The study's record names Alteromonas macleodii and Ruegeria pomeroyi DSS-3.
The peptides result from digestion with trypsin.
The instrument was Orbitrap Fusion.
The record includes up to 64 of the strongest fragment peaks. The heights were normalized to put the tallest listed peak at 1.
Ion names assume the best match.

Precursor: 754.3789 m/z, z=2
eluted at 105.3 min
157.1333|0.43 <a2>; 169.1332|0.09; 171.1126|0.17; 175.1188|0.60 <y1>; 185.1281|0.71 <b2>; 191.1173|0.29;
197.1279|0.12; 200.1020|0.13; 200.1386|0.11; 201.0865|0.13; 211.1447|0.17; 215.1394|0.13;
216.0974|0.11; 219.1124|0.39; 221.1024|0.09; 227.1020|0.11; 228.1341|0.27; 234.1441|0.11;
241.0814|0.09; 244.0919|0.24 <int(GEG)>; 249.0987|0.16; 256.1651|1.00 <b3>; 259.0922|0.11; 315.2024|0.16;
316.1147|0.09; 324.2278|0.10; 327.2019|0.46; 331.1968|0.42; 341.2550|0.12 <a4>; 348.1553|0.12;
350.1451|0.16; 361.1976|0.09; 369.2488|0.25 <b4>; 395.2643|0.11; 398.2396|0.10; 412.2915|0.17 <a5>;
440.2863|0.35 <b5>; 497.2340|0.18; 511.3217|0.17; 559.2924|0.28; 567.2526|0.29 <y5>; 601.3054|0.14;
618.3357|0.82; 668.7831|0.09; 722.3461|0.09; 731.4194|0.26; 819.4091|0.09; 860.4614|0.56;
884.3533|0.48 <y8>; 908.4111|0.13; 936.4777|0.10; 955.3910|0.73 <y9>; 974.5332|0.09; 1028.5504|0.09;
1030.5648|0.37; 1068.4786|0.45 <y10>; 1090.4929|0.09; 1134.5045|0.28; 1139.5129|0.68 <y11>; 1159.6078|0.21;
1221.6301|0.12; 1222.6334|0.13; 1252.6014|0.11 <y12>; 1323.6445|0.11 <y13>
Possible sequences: {"ALAIALAMGEGYGDR": 0.99}
Modified residues: none | Error: -4.5 ppm | Share of listed intensity explained: 43% | Cleavages seen: 8 of 14 | Organism: Ruegeria pomeroyi | Measured neutral mass: 1506.743 Da | Order not shown by the fragments: A1-L2, M8-E10, G11-D14
Likely also present: FAEEGIEIPFAQR, charge 2, m/z 753.88; its peaks: b2 219.1124, b3 348.1553, y5 618.3357, y6 731.4194, y7 860.4614, y9 1030.5648, y10 1159.6078